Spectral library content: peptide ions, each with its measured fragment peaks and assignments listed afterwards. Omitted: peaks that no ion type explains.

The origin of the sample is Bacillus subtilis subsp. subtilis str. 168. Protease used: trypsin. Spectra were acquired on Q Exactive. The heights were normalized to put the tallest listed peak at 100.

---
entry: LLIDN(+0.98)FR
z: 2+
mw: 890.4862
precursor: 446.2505
MZ: [322.187, 199.181, 665.326, 437.214, 227.175, 552.242, 175.119, 778.409, 120.081, 305.162, 420.191, 419.205, 201.124, 158.093, 229.119]
h: [100, 66, 26, 22, 20, 11, 10, 7, 6, 3, 3, 2, 2, 2, 1]
label: ["y2", "a2", "y5", "y3", "b2", "y4", "y1", "y6", "Imm-F", "y2-NH3", "y3-NH3", "y3-H2O", "internal-ID-CO", "y1-NH3", "internal-ID"]
Estimated confidence: confident

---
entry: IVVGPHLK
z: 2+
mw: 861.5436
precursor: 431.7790
MZ: [185.165, 650.399, 213.160, 551.330, 749.466, 476.299, 494.309, 391.208, 235.119, 405.223, 292.140, 397.256, 251.149, 260.197, 207.125, 147.113, 110.072, 603.359, 129.102, 130.086, 348.201, 223.155]
h: [100, 68, 36, 25, 15, 14, 12, 10, 10, 7, 7, 6, 5, 4, 4, 3, 3, 3, 2, 2, 2, 2]
label: ["a2", "y6", "b2", "y5", "y7", "y4-H2O", "y4", "internal-VGPH", "internal-PH", "internal-GPHL", "internal-GPH", "y3", "internal-HL", "y2", "internal-PH-CO", "y1", "Imm-H", "b6", "y1-H2O", "y1-NH3", "internal-PHL", "internal-HL-CO"]
Estimated confidence: confident